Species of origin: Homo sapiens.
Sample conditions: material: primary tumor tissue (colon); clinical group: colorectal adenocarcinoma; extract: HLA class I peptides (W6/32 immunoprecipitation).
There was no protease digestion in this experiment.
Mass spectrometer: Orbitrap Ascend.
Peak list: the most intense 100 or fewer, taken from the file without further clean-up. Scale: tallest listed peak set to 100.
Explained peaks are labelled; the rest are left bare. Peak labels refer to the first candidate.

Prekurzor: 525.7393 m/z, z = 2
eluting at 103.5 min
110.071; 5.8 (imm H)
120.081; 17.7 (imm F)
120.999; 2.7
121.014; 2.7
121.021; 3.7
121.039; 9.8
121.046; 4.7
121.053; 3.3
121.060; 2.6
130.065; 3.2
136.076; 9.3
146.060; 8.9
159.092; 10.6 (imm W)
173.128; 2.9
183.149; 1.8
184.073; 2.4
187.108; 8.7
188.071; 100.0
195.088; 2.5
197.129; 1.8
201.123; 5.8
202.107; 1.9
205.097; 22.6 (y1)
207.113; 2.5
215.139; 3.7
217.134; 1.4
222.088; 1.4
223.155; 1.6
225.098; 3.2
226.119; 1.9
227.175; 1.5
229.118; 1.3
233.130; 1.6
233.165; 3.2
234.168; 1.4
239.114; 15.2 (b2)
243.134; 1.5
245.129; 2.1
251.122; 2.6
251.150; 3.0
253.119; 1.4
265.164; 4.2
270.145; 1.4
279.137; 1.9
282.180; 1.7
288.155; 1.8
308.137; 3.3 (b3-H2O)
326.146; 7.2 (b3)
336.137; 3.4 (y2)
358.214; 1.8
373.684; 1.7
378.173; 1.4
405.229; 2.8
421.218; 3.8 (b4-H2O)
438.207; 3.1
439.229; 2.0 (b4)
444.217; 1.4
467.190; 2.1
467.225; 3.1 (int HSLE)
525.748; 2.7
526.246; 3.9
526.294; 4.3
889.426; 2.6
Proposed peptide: THSLEFMW (confidence 98%)
PTMs: none
Calculated mass: 1049.4641 Da
Precursor mass error: -0.0 ppm
Share of listed intensity explained: 27%
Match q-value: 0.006
Species: Homo sapiens
Residues whose order the peaks leave open: T1-H2, E5-F6